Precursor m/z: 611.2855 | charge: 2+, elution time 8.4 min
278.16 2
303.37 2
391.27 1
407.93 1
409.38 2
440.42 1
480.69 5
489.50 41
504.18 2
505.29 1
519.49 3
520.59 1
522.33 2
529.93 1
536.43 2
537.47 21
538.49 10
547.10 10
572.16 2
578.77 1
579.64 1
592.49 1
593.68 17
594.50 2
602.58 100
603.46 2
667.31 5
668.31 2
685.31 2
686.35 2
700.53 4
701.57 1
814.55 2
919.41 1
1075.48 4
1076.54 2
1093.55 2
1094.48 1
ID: EDYNYPHRK
Confidence: 99%
Modifications: none | Formula: C54H76N16O17 | Error: -0.8 ppm | Explained intensity: 80% | Bonds covered: 7 of 8 | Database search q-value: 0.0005 | Order taken from the database: Y3-N4
Peaks accounted for:
y2 303.37
y3 440.42
y4 537.47
y5 700.53
y7++ 489.50
y8++ 547.10
b4 522.33
b5 685.31
b8 1075.48
y4-H2O 519.49
b4-H2O 504.18
b5-H2O 667.31
precursor-H2O++ 602.58
y4-H2O isotope 520.59
y4 isotope 538.49
y5 isotope 701.57
b8 isotope 1076.54

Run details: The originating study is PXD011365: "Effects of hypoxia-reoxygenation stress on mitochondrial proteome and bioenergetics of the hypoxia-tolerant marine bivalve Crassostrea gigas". Material from Magallana gigas was analysed. Sample conditions: material: gill mitochondria. Digestion protease: trypsin. How were the ions fragmented? By CID. Fragment m/z values are accurate only to about 0.5.